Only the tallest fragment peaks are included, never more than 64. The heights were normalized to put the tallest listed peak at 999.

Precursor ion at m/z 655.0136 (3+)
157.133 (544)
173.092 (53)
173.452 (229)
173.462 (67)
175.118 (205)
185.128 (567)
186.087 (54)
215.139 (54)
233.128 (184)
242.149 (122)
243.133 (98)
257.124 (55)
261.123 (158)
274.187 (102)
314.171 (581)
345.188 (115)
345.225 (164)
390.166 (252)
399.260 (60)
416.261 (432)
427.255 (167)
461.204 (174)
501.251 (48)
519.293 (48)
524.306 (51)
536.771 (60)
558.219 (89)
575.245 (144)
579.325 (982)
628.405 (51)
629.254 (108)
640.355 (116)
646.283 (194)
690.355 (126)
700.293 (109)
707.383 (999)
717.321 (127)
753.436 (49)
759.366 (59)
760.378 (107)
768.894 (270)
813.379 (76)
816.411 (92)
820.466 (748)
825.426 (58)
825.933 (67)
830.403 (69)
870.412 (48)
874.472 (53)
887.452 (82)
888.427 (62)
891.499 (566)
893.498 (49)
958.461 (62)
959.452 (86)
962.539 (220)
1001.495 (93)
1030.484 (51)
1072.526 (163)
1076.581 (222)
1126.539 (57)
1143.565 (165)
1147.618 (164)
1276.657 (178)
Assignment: ALELPYEANAALQYAAVR, probability 99%
Mods: none
Precursor mass error: -1.1 ppm
Intensity explained: 84%
Bond coverage: 16 of 17
Ions assigned: a2 at 157.133, y1 at 175.118, b2 at 185.128, internal AN at 186.087, internal LE-CO at 215.139, internal PY-CO at 233.128, internal LQ at 242.149, internal LE at 243.133, internal ANA at 257.124, internal PY at 261.123, y2 at 274.187, b3 at 314.171, y3 at 345.225, internal PYE at 390.166, a4 at 399.260, y4 at 416.261, b4 at 427.255, internal PYEA at 461.204, b5 at 524.306, internal PYEAN at 575.245, y5 at 579.325, internal PYEANA at 646.283, y6-NH3 at 690.355, y6 at 707.383, y14-NH3^2 at 760.378, y14^2 at 768.894, b7 at 816.411, y7 at 820.466, y15^2 at 825.426, y15^2 M+1 at 825.933, y8-NH3 at 874.472, b8 at 887.452, y8 at 891.499, y9 at 962.539, b9 at 1001.495, b10 at 1072.526, y10 at 1076.581, b11-NH3 at 1126.539, b11 at 1143.565, y11 at 1147.618, y12 at 1276.657

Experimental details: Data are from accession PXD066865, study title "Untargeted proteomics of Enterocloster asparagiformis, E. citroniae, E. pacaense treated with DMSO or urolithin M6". Sample details: material: cell lysate; treatment: vehicle (DMSO); time: 4 h. Cleavage enzyme: trypsin. The measurements were made on Orbitrap Fusion.